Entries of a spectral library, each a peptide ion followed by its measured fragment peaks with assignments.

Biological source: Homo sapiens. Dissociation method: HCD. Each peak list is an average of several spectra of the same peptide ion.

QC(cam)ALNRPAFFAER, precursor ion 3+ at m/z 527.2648
    120.081[16] "imm. F"
    129.066[16]
    129.102[14]
    136.061[15]
    136.076[26]
    136.086[7]
    141.102[16] "internal-PA-28"
    143.081[30]
    152.057[9]
    156.077[19]
    169.097[32] "internal-PA"
    171.076[29]
    175.119[19] "y1"
    181.098[10]
    188.103[43] "y3^2"
    203.103[22]
    209.518[8]
    215.445[7]
    216.098[14]
    229.065[6]
    277.157[7]
    300.156[18]
    316.166[11] "internal-PAF"
    343.381[17]
    362.035[7]
    375.196[9] "y3"
    419.214[14] "y7^2"
    495.245[9]
    522.272[22] "y4"
    643.613[8]
    669.335[50] "y5"
    740.374[40] "y6"
    837.426[100] "y7"
    851.494[7]
    859.729[7]
    1097.186[8]
Certainty: 99%

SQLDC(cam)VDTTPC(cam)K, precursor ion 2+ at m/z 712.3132
    101.071[7] "imm. Q"
    105.066[24]
    110.071[6]
    112.087[6]
    115.087[5]
    116.016[4]
    129.102[4] "y1-18"
    133.043[35] "imm. C(cam)"
    136.076[5]
    157.097[4]
    158.092[7]
    162.022[5]
    175.119[32]
    178.064[9]
    178.246[7]
    179.048[18]
    181.061[17]
    185.092[4]
    198.087[6] "b2-18"
    199.071[9] "b2-17"
    215.085[4]
    216.098[82] "b2"
    226.119[4]
    230.096[5]
    232.111[8]
    258.091[20]
    262.086[5]
    271.177[6]
    289.097[7]
    290.081[4]
    307.144[13] "y2"
    318.125[4] "internal-DTT"
    321.069[11]
    372.701[6]
    389.150[5] "internal-LDC(cam)"
    389.251[6]
    404.197[85] "y3"
    449.127[8]
    505.246[11] "y4"
    575.315[19]
    588.292[4]
    596.229[4]
    606.291[13] "y5"
    630.206[5]
    635.706[8]
    644.716[5]
    648.267[17]
    667.211[6]
    676.240[4]
    681.216[7]
    689.740[6]
    690.223[10]
    693.279[7]
    694.305[100]
    721.318[23] "y6"
    820.386[11] "y7"
    829.325[4]
    859.465[5]
    980.418[14] "y8"
    988.506[9]
    1007.444[5]
    1008.426[7]
    1095.445[24] "y9"
    1208.530[22] "y10"
Certainty: 99%

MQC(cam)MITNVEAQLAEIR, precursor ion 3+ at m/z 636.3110
    102.054[6] "imm. E"
    120.080[5]
    129.102[6]
    130.064[15]
    136.075[7]
    170.059[10]
    173.128[17]
    175.118[18] "y1"
    183.112[6]
    200.102[7] "internal-AQ"
    201.122[14] "internal-VE-28"
    216.097[7] "internal-TN"
    229.117[8] "internal-VE"
    258.071[13]
    260.105[7] "b2"
    286.066[7]
    288.202[30] "y2"
    311.134[6]
    315.165[6] "internal-TNV"
    357.139[8]
    374.151[7]
    385.135[7]
    405.161[6] "internal-C(cam)MI"
    417.244[18] "y3"
    420.136[14] "b3"
    488.281[69] "y4"
    489.710[8]
    515.328[9]
    549.159[6]
    551.176[19] "b4"
    601.365[65] "y5"
    632.331[6]
    644.371[22]
    662.245[12]
    664.258[25] "b5"
    704.871[6]
    712.399[14] "y6-17"
    729.423[51] "y6"
    747.296[9] "b6-18"
    757.455[37]
    757.846[8]
    760.913[7]
    761.411[8]
    765.305[7] "b6"
    783.435[7] "y7-17"
    795.419[6]
    796.425[7]
    800.461[100] "y7"
    839.377[8]
    853.450[16]
    853.951[20]
    861.339[10] "b7-18"
    862.328[12] "b7-17"
    868.487[7]
    869.481[8]
    877.333[22]
    879.346[31] "b7"
    886.497[43]
    911.492[11] "y8-18"
    912.484[9] "y8-17"
    929.502[94] "y8"
    978.417[14] "b8"
    1028.572[12] "y9"
    1142.614[6] "y10"
Certainty: 99%